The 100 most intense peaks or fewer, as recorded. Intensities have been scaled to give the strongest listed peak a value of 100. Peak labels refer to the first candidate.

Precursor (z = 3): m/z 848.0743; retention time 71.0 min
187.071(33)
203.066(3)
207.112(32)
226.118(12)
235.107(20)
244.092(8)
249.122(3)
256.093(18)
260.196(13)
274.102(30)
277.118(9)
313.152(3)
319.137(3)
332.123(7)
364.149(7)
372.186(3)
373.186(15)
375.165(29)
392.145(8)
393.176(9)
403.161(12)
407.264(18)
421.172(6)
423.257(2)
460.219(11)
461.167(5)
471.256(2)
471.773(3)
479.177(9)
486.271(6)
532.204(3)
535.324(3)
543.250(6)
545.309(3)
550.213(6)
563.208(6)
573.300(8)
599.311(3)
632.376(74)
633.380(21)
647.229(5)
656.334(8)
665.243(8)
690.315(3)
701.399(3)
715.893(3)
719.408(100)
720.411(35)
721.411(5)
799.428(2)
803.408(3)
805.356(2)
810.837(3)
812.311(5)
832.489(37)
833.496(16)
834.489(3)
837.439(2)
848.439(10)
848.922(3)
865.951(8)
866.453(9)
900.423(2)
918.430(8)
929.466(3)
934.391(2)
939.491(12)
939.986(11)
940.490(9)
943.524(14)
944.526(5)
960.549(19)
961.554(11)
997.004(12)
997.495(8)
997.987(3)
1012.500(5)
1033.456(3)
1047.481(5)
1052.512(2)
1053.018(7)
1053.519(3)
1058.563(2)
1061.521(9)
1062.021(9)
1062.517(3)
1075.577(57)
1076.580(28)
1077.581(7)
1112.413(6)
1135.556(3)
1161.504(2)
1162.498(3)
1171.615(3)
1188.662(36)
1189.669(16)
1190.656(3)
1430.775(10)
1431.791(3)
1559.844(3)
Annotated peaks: y_2 +IK at 260.196, y_3 +F at 407.264, y_4 +Q at 535.324, y_5 +P at 632.376, y_6 +S at 719.408, y_7 +I at 832.489, y_8 +Q at 960.549, y_9 +D at 1075.577, y_10 +L at 1188.662, y_11²⁺ +K(+114.04) at 715.893, y_12 +E at 1559.844, y_13²⁺ +N at 837.439, y_14²⁺ +G at 865.951, y_15²⁺ +F at 939.491, y_16²⁺ +D at 997.004, y_17²⁺ +E at 1061.521, b_2 +AD at 187.071, b_3 +S at 274.102, b_4 +F at 421.172, b_5 +E at 550.213, b_6 +D at 665.243, b_7 +F at 812.311, b_10 +GNE at 1112.413, y_6-H2O at 701.399, y_8-NH3 at 943.524, y_8-H2O²⁺ at 471.773, y_17-H2O²⁺ at 1052.512, y_17-NH3²⁺ at 1053.018, b_3-H2O at 256.093, b_4-H2O at 403.161, b_5-H2O at 532.204, b_6-H2O at 647.229, a_4 at 393.176, internal DS at 203.066, internal SF-CO at 207.112, internal PQ at 226.118, internal SF at 235.107, internal NE at 244.092, internal FE-CO at 249.122, internal FE at 277.118, internal SPQ at 313.152, internal FGN at 319.137, internal SFE at 364.149, internal EK(+114.04) at 372.186, internal PQF at 373.186, internal FED at 392.145, internal SPQF at 460.219, internal K(+114.04)LD at 471.256, internal DSFE at 479.177, internal PQFI at 486.271, internal GNEK(+114.04) at 543.250, internal NEK(+114.04)L at 599.311, y_5 iso1 at 633.380, y_6 iso1 at 720.411, y_6 iso2 at 721.411, y_7 iso1 at 833.496, y_14²⁺ iso1 at 866.453, y_15²⁺ iso1 at 939.986, y_15²⁺ iso2 at 940.490, y_8-NH3 iso1 at 944.526, y_8 iso1 at 961.554, y_17-NH3²⁺ iso1 at 1053.519, y_17²⁺ iso1 at 1062.021, y_17²⁺ iso2 at 1062.517, y_9 iso1 at 1076.580, y_9 iso2 at 1077.581, y_10 iso1 at 1189.669
Proposed peptide: ADSFEDFGNEK(+114.04)LDQISPQFIK
Posterior probability: 0.99
Modifications: a diglycine remnant of ubiquitin on K11 | Elemental formula: C113H168N28O39 | Backbone bonds with an ion: 18 of 20 | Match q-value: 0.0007 | Protein's organism: Mus musculus | Measured neutral mass: 2541.201 Da

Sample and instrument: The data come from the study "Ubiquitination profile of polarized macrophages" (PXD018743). The sample was sourced from Mus musculus. The sample: material: macrophages; treatment: lipopolysaccharide; extract: K-ε-GG ubiquitin remnant peptide enrichment. Digestion protease: trypsin. Precursors were fragmented using HCD; instrument: Q Exactive.